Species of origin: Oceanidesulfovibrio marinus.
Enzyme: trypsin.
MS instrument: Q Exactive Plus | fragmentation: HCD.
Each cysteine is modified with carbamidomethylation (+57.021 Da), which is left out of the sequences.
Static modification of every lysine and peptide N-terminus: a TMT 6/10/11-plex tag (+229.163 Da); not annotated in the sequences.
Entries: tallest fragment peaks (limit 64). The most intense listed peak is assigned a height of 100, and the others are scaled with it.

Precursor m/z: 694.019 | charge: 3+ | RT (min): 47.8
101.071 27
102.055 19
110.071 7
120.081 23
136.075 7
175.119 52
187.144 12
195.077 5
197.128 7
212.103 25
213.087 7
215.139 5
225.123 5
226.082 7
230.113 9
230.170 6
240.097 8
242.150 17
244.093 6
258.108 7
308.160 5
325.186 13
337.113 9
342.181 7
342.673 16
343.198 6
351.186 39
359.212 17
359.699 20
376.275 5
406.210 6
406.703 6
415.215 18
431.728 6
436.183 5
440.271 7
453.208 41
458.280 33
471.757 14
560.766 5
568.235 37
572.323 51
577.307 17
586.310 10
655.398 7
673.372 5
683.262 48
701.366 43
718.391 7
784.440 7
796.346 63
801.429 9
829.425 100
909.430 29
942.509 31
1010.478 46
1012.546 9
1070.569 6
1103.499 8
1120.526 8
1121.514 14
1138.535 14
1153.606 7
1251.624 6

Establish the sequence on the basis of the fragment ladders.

For precursor m/z 694.019 and charge 3+: neutral mass 2079.035 Da.

y-ion ladder, read starting at the C-terminus, from H2O plus a proton (19.018):
y1 175.119: +156.101 = R
y3 453.208: +278.089 = tentatively D + Y, or F + M, or M + M(+15.99), order unknown
y4 568.235: +115.027 = D
y5 683.262: +115.027 = D
y6 796.346: +113.084 = L/I
y7 909.430: +113.084 = L/I
y8 1010.478: +101.048 = T
y9 1138.535: +128.057 = Q
y10 1251.624: +113.089 = L/I
Gap between the last y ion and the whole peptide (MH+): 828.42 = an open gap

Stepping through the b ions from the N-terminus, beginning from a proton (1.007):
b1 359.212: +358.205 = E with the terminal +229.16
b2 458.280: +99.068 = V
b3 572.323: +114.043 = N
b4 701.366: +129.043 = E
b5 829.425: +128.059 = Q
b6 942.509: +113.084 = L/I
b7 1070.569: +128.060 = Q

These steps get as far as EVNEQLQTLLDD<gap 278.089>R, leaving the gaps open. L = Leu or Ile.

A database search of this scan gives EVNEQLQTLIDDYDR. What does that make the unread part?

- YD: calculated 278.090, observed 278.089
The peptide's calculated mass is 2079.032 Da.

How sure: near certain
Marked peaks: 175.12 y(1) +R, 453.21 y(3) +YD, 568.24 y(4) +D, 683.26 y(5) +D, 796.35 y(6) +I, 909.43 y(7) +L, 1010.48 y(8) +T, 1138.54 y(9) +Q, 1251.62 y(10) +L, 359.21 b(1) +E, 458.28 b(2) +V, 572.32 b(3) +N, 701.37 b(4) +E, 829.43 b(5) +Q, 942.51 b(6) +L, 1070.57 b(7) +Q, 436.18 y(3)-NH3, 1120.53 y(9)-H2O, 1121.51 y(9)-NH3, 560.77 y(9)-H2O^2+, 440.27 b(2)-H2O, 1153.61 b(8)-H2O, 673.37 a(4), 801.43 a(5), 187.14 internal TL-CO, 197.13 internal TL-H2O, 212.10 internal QT-H2O, 215.14 internal TL, 226.08 internal NE-H2O, 230.11 internal QT, 240.10 internal EQ-H2O, 242.15 internal QL, 244.09 internal NE, 258.11 internal EQ, 325.19 internal LQT-H2O, 343.20 internal LQT, 101.07 Imm-Q, 102.06 Imm-E, 136.08 Imm-Y, 230.17 tag ion